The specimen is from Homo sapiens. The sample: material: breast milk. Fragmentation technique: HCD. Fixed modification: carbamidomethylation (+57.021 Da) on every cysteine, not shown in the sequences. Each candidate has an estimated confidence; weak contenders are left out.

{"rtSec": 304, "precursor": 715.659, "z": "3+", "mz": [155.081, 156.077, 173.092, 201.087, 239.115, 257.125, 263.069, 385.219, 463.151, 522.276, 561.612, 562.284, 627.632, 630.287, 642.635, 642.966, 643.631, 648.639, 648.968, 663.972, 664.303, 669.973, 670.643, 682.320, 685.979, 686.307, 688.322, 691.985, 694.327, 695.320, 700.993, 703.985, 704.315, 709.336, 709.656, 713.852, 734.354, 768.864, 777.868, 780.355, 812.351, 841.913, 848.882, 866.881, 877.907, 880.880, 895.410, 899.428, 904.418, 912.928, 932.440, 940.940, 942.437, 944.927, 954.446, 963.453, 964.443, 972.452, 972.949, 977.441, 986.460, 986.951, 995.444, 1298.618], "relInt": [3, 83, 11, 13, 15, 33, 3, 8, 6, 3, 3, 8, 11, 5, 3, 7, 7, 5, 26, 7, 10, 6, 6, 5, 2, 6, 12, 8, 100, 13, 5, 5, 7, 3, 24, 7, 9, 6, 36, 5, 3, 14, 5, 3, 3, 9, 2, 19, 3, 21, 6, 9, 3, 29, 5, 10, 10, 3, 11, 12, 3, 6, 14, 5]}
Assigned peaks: 156.077 y1 +H; 257.125 y2 +T; 385.219 y3 +K; 522.276 y4 +H; 562.284 y9++; 734.354 y12++ +SQE; 777.868 y13++ +S; 841.913 y14++ +K; 899.428 y15++ +D; 972.949 y16++ +M(ox); 648.968 y16+++; 691.985 y17+++ +E; 201.087 b2 +AE; 463.151 b4 +M(ox)D; 704.315 b12++; 812.351 b14++ +SE; 880.880 b15++ +H; 944.927 b16++ +K; 995.444 b17++ +T; 239.115 y2-H2O; 682.320 y11-NH3++; 768.864 y13-H2O++; 173.092 a2; 694.327 prec-CH4SO+++; 709.656 prec-H2O+++; 263.069 int M(ox)D
Peptide matches:
1. AEM(ox)DKSSQETQRSEHKTH (almost certain, 99%)
PTMs: oxidation on M3
Calculated monoisotopic mass: 2143.9553 Da
Intensity explained: 68%
Cleavages seen: 12 of 17
Protein's organism: Homo sapiens
Measured neutral mass: 2143.955 Da